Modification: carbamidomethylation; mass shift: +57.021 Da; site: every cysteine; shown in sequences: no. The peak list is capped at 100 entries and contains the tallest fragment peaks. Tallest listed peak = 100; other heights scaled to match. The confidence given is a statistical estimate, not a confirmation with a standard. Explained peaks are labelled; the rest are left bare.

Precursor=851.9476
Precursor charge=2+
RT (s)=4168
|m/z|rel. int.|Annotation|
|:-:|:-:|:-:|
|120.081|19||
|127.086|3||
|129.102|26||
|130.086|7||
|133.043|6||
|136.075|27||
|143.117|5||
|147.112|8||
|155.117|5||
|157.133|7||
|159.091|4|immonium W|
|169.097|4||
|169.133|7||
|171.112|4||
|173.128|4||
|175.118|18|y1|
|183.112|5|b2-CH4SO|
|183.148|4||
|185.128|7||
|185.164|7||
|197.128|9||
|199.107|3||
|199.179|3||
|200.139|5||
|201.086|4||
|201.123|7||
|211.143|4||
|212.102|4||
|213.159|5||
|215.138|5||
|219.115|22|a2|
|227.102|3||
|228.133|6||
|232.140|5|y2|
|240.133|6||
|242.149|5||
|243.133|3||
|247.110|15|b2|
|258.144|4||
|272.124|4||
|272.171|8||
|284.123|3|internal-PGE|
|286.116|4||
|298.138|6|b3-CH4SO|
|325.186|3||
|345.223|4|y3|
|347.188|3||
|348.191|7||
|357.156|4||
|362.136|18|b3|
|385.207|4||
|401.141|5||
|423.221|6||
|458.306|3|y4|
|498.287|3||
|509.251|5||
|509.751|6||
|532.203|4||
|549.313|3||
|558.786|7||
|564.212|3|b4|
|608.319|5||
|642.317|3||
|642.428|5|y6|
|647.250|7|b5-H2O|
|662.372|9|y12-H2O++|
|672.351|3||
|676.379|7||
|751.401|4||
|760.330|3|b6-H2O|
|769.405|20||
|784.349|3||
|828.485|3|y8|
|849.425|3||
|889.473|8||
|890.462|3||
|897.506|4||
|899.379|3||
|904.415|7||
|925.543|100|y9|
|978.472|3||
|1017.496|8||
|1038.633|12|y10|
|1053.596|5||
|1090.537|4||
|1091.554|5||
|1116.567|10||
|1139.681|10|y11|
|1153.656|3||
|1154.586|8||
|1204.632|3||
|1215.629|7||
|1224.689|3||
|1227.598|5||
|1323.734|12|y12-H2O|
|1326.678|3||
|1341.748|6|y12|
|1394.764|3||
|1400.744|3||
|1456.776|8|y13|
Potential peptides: {"M(ox)VDW(ox)TIPGEAIILGR": "90%"}
Molecular formula: C76H123N19O23S; Calculated mass: 1701.8760 Da; Precursor mass error: +2.7 ppm; Matched intensity: 39%

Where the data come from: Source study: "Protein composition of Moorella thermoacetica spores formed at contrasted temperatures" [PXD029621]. Derived from Moorella thermoacetica ATCC 39073. Sample details: strain: ATCC 39073; material: spores; treatment: sporulation at 55 °C; medium: meat liver agar; extract: total spore protein extract. Proteolysis: trypsin. Note that the data were acquired on Exactive Plus with HCD fragmentation.